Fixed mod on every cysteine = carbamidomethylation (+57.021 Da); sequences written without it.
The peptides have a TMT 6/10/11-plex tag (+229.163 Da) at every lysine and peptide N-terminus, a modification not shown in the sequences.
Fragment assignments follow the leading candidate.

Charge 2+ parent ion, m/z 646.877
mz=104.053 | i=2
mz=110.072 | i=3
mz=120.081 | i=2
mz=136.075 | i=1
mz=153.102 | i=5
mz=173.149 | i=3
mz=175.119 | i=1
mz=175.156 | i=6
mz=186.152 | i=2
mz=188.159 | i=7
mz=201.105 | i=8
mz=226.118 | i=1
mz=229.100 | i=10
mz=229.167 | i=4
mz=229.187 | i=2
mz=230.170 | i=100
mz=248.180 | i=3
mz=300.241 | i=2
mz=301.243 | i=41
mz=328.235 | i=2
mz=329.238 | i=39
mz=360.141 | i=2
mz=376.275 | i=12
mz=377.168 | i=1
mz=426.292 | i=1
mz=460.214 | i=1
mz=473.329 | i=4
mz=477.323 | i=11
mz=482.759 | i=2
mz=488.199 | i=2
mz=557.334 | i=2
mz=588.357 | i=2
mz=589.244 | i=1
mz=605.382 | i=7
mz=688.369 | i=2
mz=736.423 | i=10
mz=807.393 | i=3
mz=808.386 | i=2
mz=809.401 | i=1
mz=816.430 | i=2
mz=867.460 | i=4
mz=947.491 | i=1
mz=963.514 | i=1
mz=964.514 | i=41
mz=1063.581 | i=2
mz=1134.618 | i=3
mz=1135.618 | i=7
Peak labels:
| m/z | ion |
|---|---|
| 376.275 | y1 |
| 477.323 | y2 |
| 605.382 | y3 |
| 736.423 | y4 |
| 867.460 | y5 |
| 964.514 | y6 |
| 482.759 | y6^2+ |
| 329.238 | b1 |
| 426.292 | b2 |
| 557.334 | b3 |
| 688.369 | b4 |
| 816.430 | b5 |
| 588.357 | y3-17 |
| 947.491 | y6-17 |
| 301.243 | a1 |
| 201.105 | int PM-28 |
| 229.100 | int PM |
| 360.141 | int PMM |
| 488.199 | int PMMQ |
| 589.244 | int PMMQT |
| 104.053 | M immonium |
| 230.170 | whole tag |
Peptide call: VPMMQTK, very strong
Modifications: only the fixed ones
Elemental formula: C51[13C]8H103N11[15N]2O14S2
Matched intensity: 81%
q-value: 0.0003
Protein match: Serpin family D member 1 (SERPIND1, F6R4P6)
Position in protein: 390-396
Neutral mass: 1291.739 Da
Order not shown by the fragments: none

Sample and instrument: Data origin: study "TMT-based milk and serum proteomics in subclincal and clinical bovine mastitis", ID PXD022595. Species: Bos taurus. The sample: material: serum. Proteins were subjected to digestion with trypsin. The measurements were made on Q Exactive.